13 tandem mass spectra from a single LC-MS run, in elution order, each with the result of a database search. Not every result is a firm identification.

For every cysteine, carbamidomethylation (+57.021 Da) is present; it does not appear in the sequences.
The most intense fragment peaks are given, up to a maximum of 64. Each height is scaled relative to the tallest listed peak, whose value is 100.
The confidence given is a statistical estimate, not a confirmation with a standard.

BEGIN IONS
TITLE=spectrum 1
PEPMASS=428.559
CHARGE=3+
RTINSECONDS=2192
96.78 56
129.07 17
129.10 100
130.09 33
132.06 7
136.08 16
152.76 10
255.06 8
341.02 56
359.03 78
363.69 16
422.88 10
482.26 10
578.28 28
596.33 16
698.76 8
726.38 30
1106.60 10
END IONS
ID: KGEDKPFATYK - good, 90%
PTMs: none | Share of listed intensity explained: 48% | Order not shown by the fragments: G2-K5, P6-F7, A8-K11
Assignments: 129.10 y1-18, 130.09 y1-17, 136.08 immonium Y, 363.69 y6^2, 422.88 precursor-17^3, 482.26 y4, 578.28 y10^2, 726.38 y6

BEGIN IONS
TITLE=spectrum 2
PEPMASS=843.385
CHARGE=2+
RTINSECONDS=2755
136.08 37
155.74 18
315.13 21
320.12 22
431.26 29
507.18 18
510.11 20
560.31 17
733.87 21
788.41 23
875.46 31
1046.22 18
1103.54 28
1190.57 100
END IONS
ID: YSSSASNNSDLEAAAAK - good, 90%
PTMs: none | Share of listed intensity explained: 71% | Order not shown by the fragments: Y1-A5, D10-L11, A13-K17
Assignments: 136.08 immonium Y, 320.12 b3-18, 431.26 y5, 560.31 y6, 788.41 y8, 875.46 y9, 1103.54 y11, 1190.57 y12

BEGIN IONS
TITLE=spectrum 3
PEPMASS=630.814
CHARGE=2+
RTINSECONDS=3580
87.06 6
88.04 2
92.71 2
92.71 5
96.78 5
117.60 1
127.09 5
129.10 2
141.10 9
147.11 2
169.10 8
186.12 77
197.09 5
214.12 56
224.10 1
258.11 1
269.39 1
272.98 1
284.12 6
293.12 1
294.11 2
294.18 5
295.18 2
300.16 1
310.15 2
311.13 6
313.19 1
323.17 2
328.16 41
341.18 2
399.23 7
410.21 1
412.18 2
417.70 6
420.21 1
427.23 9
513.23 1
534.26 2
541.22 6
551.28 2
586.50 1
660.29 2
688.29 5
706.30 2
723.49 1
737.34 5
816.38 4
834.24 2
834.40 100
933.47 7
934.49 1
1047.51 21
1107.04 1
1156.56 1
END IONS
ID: NVNVPGEQEFK - firm, 99%
PTMs: none | Share of listed intensity explained: 85% | Order not shown by the fragments: N1-V2, G6-E7, Q8-E9
Assignments: 87.06 a1, 129.10 y1-18, 147.11 y1, 186.12 a2, 197.09 b2-17, 214.12 b2, 258.11 int(EQ), 284.12 int(PGE), 294.18 y2, 300.16 a3, 310.15 b3-18, 311.13 b3-17, 313.19 int(VNV), 328.16 b3, 399.23 a4, 410.21 b4-17, 412.18 int(PGEQ), 417.70 y7^2, 427.23 b4, 534.26 y4-17, 541.22 int(PGEQE), 551.28 y4, 688.29 int(PGEQEF), 737.34 y6, 834.40 y7, 933.47 y8, 1047.51 y9

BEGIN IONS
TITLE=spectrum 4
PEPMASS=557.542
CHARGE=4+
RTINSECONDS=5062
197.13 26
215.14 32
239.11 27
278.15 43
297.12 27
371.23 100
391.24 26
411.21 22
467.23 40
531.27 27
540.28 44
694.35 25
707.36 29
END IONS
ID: HTIDVQKQELTEVEWLMK - good, 90%
PTMs: none | Share of listed intensity explained: 62% | Order not shown by the fragments: H1-T2, I3-D4, V5-Q6, K7-E9, L10-W15, M17-K18
Assignments: 197.13 int(TI-18), 215.14 int(TI), 239.11 b2, 278.15 y2, 391.24 y3, 467.23 b4, 531.27 b9-18^2, 540.28 b9^2, 694.35 b6

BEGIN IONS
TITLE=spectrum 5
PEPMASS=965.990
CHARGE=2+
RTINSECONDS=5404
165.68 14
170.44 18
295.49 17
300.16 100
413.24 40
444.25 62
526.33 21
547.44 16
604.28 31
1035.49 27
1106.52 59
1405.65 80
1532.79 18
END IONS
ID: LDALINNAAGNFICPAEK - good, 90%
PTMs: only the fixed ones | Share of listed intensity explained: 84% | Order not shown by the fragments: L1-A3, N6-A8, G10-I13, P15-K18
Assignments: 300.16 b3, 413.24 b4, 444.25 y4, 526.33 b5, 604.28 y5, 1035.49 y9, 1106.52 y10, 1405.65 y13

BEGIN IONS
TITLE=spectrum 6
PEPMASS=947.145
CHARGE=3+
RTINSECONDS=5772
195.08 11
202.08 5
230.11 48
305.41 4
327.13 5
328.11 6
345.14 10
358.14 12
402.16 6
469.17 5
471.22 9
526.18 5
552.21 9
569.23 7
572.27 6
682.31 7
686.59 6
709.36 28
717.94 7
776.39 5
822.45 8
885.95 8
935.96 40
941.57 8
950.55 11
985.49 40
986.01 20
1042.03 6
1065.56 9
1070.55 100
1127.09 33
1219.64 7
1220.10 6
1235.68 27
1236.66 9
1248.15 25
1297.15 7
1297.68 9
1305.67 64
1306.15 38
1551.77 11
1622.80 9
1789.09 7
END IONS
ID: TQDGGQIGIVTFANSDGLDKIGSNLYR - firm, 99%
PTMs: none | Share of listed intensity explained: 76% | Order not shown by the fragments: T1-Q2, G5-Q6, I7-G8, N14-D16, G17-L18, G22-R27
Assignments: 202.08 int(NS), 230.11 b2, 327.13 b3-18, 328.11 b3-17, 345.14 b3, 358.14 int(QDGG), 402.16 b4, 569.23 b6-18, 682.31 b7-18, 709.36 y6, 776.39 y14^2, 822.45 y7, 935.96 y17^2, 950.55 y8, 985.49 y18^2, 1042.03 y19^2, 1065.56 y9, 1070.55 b11, 1127.09 y21^2, 1219.64 y23^2, 1235.68 y11, 1248.15 y24^2, 1297.15 y25-17^2, 1305.67 y25^2, 1551.77 y14, 1622.80 y15

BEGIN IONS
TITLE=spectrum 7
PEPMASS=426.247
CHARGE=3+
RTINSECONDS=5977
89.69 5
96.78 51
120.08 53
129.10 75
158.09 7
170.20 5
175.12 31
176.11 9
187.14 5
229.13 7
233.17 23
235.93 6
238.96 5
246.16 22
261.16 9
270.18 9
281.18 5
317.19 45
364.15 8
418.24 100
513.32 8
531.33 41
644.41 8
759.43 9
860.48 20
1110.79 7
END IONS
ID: GVIFTDILTAAR - firm, 99%
PTMs: none | Share of listed intensity explained: 83% | Order not shown by the fragments: G1-I3
Assignments: 120.08 immonium F, 129.10 a2, 158.09 y1-17, 175.12 y1, 229.13 y2-17, 233.17 int(IF-28), 246.16 y2, 261.16 int(IF), 270.18 b3, 317.19 y3, 364.15 int(FTD), 418.24 y4, 513.32 y5-18, 531.33 y5, 644.41 y6, 759.43 y7, 860.48 y8

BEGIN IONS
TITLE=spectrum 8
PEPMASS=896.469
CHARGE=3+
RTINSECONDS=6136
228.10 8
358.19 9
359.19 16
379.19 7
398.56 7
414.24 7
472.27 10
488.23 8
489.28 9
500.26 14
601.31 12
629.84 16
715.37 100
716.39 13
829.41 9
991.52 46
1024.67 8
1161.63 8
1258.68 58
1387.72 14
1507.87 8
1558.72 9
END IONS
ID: SSAILEPGM[Oxidation]VVTVEPGIYIPETGGVR - good, 90%
PTMs: oxidation on M9 | Share of listed intensity explained: 79% | Order not shown by the fragments: S1-I4, L5-E6, P7-V13, G16-I17, Y18-I19, P20-E21, T22-R26
Assignments: 228.10 b3-18, 358.19 y7^2, 359.19 b4, 489.28 y5, 500.26 int(PGM[Oxidation]VV), 601.31 b6, 629.84 y12^2, 715.37 y7, 991.52 y9, 1161.63 y11, 1258.68 y12, 1387.72 y13

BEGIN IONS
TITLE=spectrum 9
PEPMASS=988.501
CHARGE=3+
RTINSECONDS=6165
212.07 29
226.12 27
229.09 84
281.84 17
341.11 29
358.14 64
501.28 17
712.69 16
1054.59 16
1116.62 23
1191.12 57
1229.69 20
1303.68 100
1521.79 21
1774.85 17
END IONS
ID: NNEPQPFSESIAKEYLEGDEITIVIK - speculative, 30%; alternatively NNEPQPFSESLAKEYLEGDEITIVIK - speculative, 30%; alternatively other - tentative, 40%
The I/L forms fit the peaks equally well.
Assignments (first sequence): 212.07 b2-17, 226.12 int(PQ), 229.09 b2, 341.11 b3-17, 358.14 b3, 1116.62 y10, 1191.12 y21^2, 1229.69 y11, 1303.68 y23^2, 1521.79 y13

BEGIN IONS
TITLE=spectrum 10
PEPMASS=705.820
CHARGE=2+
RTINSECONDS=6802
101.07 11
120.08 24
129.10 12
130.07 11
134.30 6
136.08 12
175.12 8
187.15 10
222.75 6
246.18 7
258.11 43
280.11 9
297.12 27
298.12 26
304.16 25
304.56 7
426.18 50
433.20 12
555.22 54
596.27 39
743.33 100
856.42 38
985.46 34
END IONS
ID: [Gln->pyro-Glu]-QWQEIFYEER - firm, 99%
PTMs: cyclisation to pyroglutamate on the N-terminus | Share of listed intensity explained: 85% | Order not shown by the fragments: Q1-W2
Assignments: 101.07 immonium Q, 120.08 immonium F, 136.08 immonium Y, 175.12 y1, 258.11 int(QE), 280.11 b2-18, 298.12 b2, 304.16 y2, 426.18 b3, 433.20 y3, 555.22 b4, 596.27 y4, 743.33 y5, 856.42 y6, 985.46 y7

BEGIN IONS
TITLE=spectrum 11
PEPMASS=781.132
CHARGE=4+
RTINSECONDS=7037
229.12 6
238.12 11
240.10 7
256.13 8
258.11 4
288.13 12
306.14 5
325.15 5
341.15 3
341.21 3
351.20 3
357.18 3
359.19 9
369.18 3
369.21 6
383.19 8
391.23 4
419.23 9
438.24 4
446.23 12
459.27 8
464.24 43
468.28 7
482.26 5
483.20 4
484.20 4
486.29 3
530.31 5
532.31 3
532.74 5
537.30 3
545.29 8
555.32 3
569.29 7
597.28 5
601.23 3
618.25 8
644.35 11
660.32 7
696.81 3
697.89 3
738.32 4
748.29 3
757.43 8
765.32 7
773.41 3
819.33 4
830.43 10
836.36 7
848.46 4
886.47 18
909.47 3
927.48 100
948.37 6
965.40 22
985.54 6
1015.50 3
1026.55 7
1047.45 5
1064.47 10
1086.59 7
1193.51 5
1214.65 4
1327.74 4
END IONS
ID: NPENYFAEVEQATFSPGTLVPGIDVSPDK - firm, 99%
PTMs: none | Share of listed intensity explained: 69% | Order not shown by the fragments: N1-E3, N4-Y5, Q11-S15, P16-L19, P27-K29
Assignments: 229.12 int(EV), 238.12 int(PGT-18), 240.10 int(EQ-18), 256.13 int(PGT), 258.11 int(EQ), 341.15 b3, 357.18 int(VEQ), 359.19 y3, 369.21 int(PGTL), 383.19 int(PGID), 446.23 y4, 464.24 y9^2, 468.28 int(PGTLV), 482.26 int(PGIDV), 545.29 y5, 569.29 int(PGIDVS), 601.23 b5-17, 618.25 b5, 660.32 y6, 697.89 y14^2, 748.29 b6-17, 765.32 b6, 773.41 y7, 819.33 b7-17, 830.43 y8, 836.36 b7, 909.47 y9-18, 927.48 y9, 948.37 b8-17, 965.40 b8, 1026.55 y10, 1047.45 b9-17, 1064.47 b9, 1193.51 b10
Likely co-fragmented peptide: GTFIIDPDGVIQTVEINAGGIGR (3+, m/z 781.42): 306.14 b3, 419.23 b4, 459.27 y5, 530.31 y6, 532.31 b5, 644.35 y7, 757.43 y8, 886.47 y9, 985.54 y10, 1015.50 b10, 1086.59 y11, 1214.65 y12, 1327.74 y13

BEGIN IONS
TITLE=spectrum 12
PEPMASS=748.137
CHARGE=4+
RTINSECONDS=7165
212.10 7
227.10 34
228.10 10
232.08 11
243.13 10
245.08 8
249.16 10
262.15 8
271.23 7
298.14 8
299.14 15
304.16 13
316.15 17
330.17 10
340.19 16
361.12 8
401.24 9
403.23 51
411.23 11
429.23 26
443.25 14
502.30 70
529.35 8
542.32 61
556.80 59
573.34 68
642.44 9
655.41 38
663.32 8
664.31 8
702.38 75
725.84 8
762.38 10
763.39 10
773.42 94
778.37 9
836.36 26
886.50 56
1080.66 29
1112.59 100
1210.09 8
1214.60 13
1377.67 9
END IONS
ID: VTDLLIACAEQYLATGSAPELAEAVVER - firm, 99%
PTMs: only the fixed ones | Share of listed intensity explained: 82% | Order not shown by the fragments: V1-D3, A7-Q11, L13-A18, P19-E20, E27-R28
Assignments: 227.10 int(PE), 232.08 int(AC), 243.13 int(EL), 298.14 b3-18, 304.16 y2, 316.15 b3, 330.17 int(TDL), 340.19 int(PEL), 361.12 int(CAE), 401.24 a4, 403.23 y3, 411.23 b4-18, 429.23 b4, 443.25 int(TDLL), 502.30 y4, 542.32 b5, 556.80 y10^2, 573.34 y5, 655.41 b6, 702.38 y6, 773.42 y7, 886.50 y8, 1112.59 y10, 1214.60 b11, 1377.67 b12

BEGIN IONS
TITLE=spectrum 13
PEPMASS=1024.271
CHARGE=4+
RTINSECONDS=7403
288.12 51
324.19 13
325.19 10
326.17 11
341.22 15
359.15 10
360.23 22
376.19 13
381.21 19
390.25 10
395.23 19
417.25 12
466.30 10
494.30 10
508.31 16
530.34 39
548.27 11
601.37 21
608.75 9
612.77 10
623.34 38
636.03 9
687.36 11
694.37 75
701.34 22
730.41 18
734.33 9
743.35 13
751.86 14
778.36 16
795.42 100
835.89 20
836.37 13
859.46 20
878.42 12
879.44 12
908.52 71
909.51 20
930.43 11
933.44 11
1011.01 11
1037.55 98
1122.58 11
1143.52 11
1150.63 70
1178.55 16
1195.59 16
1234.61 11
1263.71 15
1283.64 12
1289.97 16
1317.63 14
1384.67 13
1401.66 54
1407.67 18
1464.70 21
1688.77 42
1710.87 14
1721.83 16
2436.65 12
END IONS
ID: QVLGLSADELHEVFAEWNKGELDSYLIEITADIFTK - good, 90%
PTMs: none | Share of listed intensity explained: 52% | Order not shown by the fragments: Q1-L3, G4-Y25, F34-K36
Assignments: 288.12 int(TAD), 324.19 b3-17, 341.22 b3, 376.19 int(EVF), 381.21 b4-17, 395.23 y3, 494.30 b5-17, 508.31 y4, 623.34 y5, 687.36 b13-18^2, 694.37 y6, 795.42 y7, 908.52 y8, 1011.01 b18-18^2, 1037.55 y9, 1150.63 y10, 1234.61 y21-17^2, 1263.71 y11, 1407.67 b25-17^2, 1721.83 b16-17

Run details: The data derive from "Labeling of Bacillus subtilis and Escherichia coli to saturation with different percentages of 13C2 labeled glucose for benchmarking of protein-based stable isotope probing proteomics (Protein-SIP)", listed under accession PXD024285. Organisms in this study: Escherichia coli and Bacillus subtilis subsp. subtilis 6051-HGW. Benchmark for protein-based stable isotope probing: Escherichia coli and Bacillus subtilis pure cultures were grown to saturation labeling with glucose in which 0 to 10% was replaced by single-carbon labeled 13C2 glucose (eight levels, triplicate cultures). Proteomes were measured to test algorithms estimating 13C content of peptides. Cell pellets lysed in SDS/DTT buffer at 95 °C, FASP tryptic digestion; 400-800 ng peptides on C18 precolumn and 50 cm PepMap C18 column, 140 min gradient, Q Exactive Plus, MS1 resolution 70,000, data-dependent MS/MS. Conditions of this sample: strain: ATCC 6051; material: cells; medium: Bacillus minimal medium with glucose; treatment: glucose-2-13C labeling; dose: 0% 13C2 glucose (natural abundance). The protease used was trypsin. Mass spectrometer: Q Exactive Plus. Fragmentation method: HCD.